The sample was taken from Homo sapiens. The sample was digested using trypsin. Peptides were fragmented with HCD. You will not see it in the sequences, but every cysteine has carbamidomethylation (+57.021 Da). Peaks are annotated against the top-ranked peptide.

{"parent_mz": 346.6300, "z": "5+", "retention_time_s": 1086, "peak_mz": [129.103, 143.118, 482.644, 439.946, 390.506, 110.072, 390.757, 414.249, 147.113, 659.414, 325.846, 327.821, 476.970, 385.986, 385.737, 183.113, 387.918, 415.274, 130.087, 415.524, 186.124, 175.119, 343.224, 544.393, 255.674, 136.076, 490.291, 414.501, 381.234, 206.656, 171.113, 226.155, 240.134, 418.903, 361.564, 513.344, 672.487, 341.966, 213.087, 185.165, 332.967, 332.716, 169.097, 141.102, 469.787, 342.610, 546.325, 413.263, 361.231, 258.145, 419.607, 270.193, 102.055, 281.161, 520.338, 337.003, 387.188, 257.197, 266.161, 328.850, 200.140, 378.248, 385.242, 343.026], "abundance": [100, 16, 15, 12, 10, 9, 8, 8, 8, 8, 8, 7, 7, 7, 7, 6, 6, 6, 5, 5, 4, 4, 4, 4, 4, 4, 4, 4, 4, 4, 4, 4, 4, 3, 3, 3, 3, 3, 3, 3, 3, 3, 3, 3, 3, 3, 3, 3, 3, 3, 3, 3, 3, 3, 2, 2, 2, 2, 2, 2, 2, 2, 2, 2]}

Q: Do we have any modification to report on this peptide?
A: No, nothing to report.

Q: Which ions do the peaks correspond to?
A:
m/z 175.12: y1
m/z 544.39: y4
m/z 672.49: y5
m/z 387.92: y9+++
m/z 659.41: y11++
m/z 439.95: y11+++
m/z 482.64: y12+++
m/z 520.34: y13+++
m/z 171.11: b2
m/z 270.19: y2-H2O
m/z 200.14: y3-NH3++
m/z 226.16: b5-H2O++
m/z 143.12: a2
m/z 343.03: parent-H2O^5
m/z 343.22: parent-NH3^5
m/z 110.07: imm. H

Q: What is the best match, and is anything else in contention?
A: AVLKGVHSHKKKKIR
ID confidence: 90%

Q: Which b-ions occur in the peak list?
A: b2.

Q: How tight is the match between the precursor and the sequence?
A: m/z (calc) = 346.6273; error = +7.9 ppm.

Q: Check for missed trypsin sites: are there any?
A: Missed sites: 5, after K4, K10, K11, K12 and K13.

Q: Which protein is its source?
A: Large ribosomal subunit protein uL23 (RPL23A, P62750), residues 27 to 41.